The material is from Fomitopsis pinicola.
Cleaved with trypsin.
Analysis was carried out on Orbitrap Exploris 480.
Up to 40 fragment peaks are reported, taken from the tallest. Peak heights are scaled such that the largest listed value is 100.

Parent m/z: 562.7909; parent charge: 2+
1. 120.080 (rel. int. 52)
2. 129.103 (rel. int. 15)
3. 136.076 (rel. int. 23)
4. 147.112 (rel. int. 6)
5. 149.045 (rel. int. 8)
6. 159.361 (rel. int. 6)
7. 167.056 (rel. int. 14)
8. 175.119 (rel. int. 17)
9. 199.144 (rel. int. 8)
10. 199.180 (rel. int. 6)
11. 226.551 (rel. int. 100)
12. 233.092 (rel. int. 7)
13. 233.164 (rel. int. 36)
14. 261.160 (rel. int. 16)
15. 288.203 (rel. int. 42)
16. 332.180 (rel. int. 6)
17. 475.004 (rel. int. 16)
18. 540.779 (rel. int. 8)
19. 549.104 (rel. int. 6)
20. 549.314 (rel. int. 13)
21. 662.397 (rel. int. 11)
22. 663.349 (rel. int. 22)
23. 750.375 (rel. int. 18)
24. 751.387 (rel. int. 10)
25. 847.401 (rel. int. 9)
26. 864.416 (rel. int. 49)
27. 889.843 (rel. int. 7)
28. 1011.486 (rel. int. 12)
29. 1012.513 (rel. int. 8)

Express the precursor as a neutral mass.
Evaluating 2 × (m/z − 1.00728) gives 1123.567 Da.

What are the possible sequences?
  IFNSPYDIR - secure

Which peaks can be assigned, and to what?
{"y1": 175.119, "y2": 288.203, "y5": 663.349, "y5^2": 332.180, "y6": 750.375, "y7": 864.416, "y8": 1011.486, "b2": 261.160, "y7-NH3": 847.401, "a2": 233.164, "imm F": 120.080, "imm Y": 136.076}